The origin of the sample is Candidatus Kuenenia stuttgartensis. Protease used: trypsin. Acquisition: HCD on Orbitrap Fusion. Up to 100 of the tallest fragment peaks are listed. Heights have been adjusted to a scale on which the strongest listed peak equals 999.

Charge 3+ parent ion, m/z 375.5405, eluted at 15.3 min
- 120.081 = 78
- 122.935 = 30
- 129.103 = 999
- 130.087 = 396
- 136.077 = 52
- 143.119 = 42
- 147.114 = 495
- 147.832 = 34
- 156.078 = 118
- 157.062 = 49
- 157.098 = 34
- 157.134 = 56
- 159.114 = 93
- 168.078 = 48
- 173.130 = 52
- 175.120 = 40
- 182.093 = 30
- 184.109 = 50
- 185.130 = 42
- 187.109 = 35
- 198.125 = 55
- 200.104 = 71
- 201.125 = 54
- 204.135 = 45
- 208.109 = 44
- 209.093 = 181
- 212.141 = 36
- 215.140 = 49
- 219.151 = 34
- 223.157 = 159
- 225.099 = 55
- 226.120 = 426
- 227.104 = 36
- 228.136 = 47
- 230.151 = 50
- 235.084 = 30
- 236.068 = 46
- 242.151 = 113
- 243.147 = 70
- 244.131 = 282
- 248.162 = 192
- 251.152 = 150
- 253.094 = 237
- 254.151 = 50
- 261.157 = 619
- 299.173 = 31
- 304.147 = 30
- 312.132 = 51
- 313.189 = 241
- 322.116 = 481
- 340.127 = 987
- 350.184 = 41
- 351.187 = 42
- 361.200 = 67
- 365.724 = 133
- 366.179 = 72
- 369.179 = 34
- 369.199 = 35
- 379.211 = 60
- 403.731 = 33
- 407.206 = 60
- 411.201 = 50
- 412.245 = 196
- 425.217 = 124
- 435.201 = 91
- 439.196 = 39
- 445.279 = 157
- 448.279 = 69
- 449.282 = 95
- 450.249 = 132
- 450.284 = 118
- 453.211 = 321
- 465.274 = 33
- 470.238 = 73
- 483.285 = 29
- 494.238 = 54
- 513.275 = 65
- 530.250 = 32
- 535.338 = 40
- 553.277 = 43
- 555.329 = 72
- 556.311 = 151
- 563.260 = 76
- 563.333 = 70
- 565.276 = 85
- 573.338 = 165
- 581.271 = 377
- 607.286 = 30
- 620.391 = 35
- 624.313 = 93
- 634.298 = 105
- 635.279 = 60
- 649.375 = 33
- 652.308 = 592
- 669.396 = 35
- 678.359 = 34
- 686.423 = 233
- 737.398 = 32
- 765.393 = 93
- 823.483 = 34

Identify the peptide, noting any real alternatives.
VSDHIQAINK [0.99]

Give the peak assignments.
129.103: y1-H2O | 130.087: y1-NH3 | 147.114: y1 | 159.114: a2 | 187.109: b2 | 243.147: y2-H2O | 244.131: y2-NH3 | 261.157: y2 | 299.173: AIN internal | 313.189: IQA internal | 322.116: SDH-H2O internal | 340.127: SDH internal | 366.179: DHI internal | 379.211: HIQ internal | 403.731: y7-NH3++ | 411.201: a4 | 412.245: y7++ | 439.196: b4 | 445.279: y4 | 450.249: HIQA internal | 453.211: SDHI internal | 494.238: DHIQ internal | 513.275: y9++ | 556.311: y5-NH3 | 573.338: y5 | 669.396: y6-NH3 | 686.423: y6 | 823.483: y7

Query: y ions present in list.
y1, y2, y4, y5, y6, y7 and y9.

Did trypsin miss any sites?
The peptide contains none.

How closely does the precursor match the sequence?
That is an error of +1.0 ppm, since the calculated m/z is 375.5401.